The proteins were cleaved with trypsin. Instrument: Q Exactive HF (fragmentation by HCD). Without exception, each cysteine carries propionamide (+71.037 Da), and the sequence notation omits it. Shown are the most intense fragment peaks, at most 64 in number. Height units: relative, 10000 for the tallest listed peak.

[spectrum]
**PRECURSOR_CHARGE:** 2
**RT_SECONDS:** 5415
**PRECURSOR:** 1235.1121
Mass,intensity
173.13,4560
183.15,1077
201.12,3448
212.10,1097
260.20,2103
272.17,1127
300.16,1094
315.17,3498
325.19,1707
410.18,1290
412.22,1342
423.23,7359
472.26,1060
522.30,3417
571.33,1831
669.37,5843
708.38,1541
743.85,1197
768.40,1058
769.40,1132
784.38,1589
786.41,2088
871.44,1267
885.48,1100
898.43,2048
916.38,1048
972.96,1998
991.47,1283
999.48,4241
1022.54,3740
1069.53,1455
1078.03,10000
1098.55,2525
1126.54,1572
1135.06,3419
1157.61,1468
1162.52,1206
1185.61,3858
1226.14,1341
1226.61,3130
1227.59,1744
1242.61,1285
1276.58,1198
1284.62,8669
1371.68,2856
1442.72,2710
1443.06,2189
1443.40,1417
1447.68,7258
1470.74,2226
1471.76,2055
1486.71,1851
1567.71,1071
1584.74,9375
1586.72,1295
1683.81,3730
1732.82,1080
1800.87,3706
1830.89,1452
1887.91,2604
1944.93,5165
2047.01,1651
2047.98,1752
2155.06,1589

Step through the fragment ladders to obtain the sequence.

Precursor m/z 1235.1121, charge 2+, neutral mass 2468.210 Da.

y ions read from the C-terminal end; the starting point is water plus a proton (19.018):
y2 260.20: +241.18 = a gap (could be K + L/I, in either order)
y3 423.23: +163.03 = M(+31.99)
y4 522.30: +99.07 = V
y5 669.37: +147.07 = F
y6 784.38: +115.01 = D
y7 898.43: +114.05 = N
y8 999.48: +101.05 = T
y9 1098.55: +99.07 = V
y10 1227.59: +129.04 = E
y11 1284.62: +57.03 = G
y12 1447.68: +163.06 = Y
y13 1584.74: +137.06 = H
y14 1683.81: +99.07 = V
y15 1830.89: +147.08 = F
y16 1887.91: +57.02 = G
y17 1944.93: +57.02 = G
y19 2155.06: +210.13 = a gap (could be L/I + P, in either order)
Gap between the last y ion and the whole peptide (MH+): 314.16 = a gap (could be K + W, or Q + W, in either order)

Take a proton (1.007) as the start and read the b series from the N-terminus:
b2 201.12: +200.11 = a gap (could be L/I + S, or T + V, in either order)
b3 315.17: +114.05 = N
b4 412.22: +97.05 = P
b(n) 786.41: +374.19 = residues left unassigned
b(n) 885.48: +99.07 = V
b(n) 1022.54: +137.06 = H
b(n) 1185.61: +163.07 = Y
b(n) 1242.61: +57.00 = G
b(n) 1470.74: +228.13 = a gap (could be D + L/I, or E + V, in either order)
b(n) 1800.87: +330.13 = a gap (could be C(+71.04) + R, in either order)
b(n) 2047.01: +246.14 = a gap (could be F + V, in either order)
End of the b ladder to MH+ - H2O: 404.20 = residues left unassigned

Given the precursor mass, the b ion at 412.22 and the y ion at 1944.93 break bonds that are 113.07 apart: L/I

Together the steps give <200.11>NPLGGFVHYGEVTNDFVM(+31.99)<241.18>, with each open stretch written as its mass. I and L are not distinguished.

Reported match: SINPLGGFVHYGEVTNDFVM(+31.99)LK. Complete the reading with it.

SI weighs 200.116, for the gap of 200.11.
LK weighs 241.179, for the gap of 241.18.
Whole peptide: calculated 2468.205 Da, measured 2468.210.

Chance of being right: 90%
Annotated peaks:
* 173.13 = a2
* 201.12 = b2
* 212.10 = internal NP
* 260.20 = y2
* 315.17 = b3
* 325.19 = internal INP
* 410.18 = internal FVM(+31.99)
* 412.22 = b4
* 423.23 = y3
* 472.26 = internal PLGGF
* 522.30 = y4
* 571.33 = internal PLGGFV
* 669.37 = y5
* 768.40 = b8-H2O
* 769.40 = b8-NH3
* 784.38 = y6
* 786.41 = b8
* 885.48 = b9
* 898.43 = y7
* 972.96 = y17²⁺
* 999.48 = y8
* 1022.54 = b10
* 1069.53 = y19-NH3²⁺
* 1078.03 = y19²⁺
* 1098.55 = y9
* 1126.54 = y20-NH3²⁺
* 1135.06 = y20²⁺
* 1157.61 = a11
* 1185.61 = b11
* 1226.61 = parent-NH3²⁺
* 1227.59 = y10
* 1242.61 = b12
* 1284.62 = y11
* 1371.68 = b13
* 1447.68 = y12
* 1470.74 = b14
* 1567.71 = y13-NH3
* 1584.74 = y13
* 1683.81 = y14
* 1800.87 = b17
* 1830.89 = y15
* 1887.91 = y16
* 1944.93 = y17
* 2047.01 = b19
* 2155.06 = y19